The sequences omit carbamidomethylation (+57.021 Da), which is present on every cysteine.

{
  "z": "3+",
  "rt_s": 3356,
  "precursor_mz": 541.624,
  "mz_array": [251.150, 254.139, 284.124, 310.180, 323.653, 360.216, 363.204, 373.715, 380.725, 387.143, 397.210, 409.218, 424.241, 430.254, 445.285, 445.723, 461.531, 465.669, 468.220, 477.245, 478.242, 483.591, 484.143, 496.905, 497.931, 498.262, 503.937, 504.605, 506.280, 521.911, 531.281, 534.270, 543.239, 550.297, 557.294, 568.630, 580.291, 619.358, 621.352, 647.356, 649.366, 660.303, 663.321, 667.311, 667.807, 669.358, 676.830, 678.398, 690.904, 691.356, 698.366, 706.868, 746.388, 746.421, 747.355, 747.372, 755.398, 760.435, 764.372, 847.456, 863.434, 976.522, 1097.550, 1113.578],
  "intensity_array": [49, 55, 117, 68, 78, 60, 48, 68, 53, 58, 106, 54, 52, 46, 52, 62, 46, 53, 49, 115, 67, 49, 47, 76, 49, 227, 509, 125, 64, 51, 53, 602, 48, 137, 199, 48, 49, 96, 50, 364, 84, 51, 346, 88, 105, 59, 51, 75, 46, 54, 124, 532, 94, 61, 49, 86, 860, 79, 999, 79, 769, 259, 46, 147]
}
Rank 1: LPGELHIVTWNTSR, secure, 99%
Chemical formula: C73H115N21O21 | Theoretical neutral mass: 1621.8576 Da | Cleavages seen: 10 of 13 | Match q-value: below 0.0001 | Neutral mass: 1621.850 Da
Labelled peaks:
251.150: int. LH
284.124: int. PGE
323.653: y5-NH3^2
363.204: y3
380.725: b7^2
397.210: b4
430.254: b8^2
477.245: y4
534.270: int. PGELH
557.294: y9^2
619.358: a6
647.356: b6
663.321: y5
669.358: y11-H2O^2
698.366: y12-NH3^2
706.868: y12^2
746.388: y13-H2O^2
747.355: y6-NH3
755.398: y13^2
760.435: b7
764.372: y6
863.434: y7
976.522: y8
1113.578: y9

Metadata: The sample was sourced from Adineta vaga. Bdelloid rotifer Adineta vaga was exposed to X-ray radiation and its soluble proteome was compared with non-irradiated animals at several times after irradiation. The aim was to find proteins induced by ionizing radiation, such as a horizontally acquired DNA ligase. Protease used: trypsin. Spectrometer: timsTOF Pro.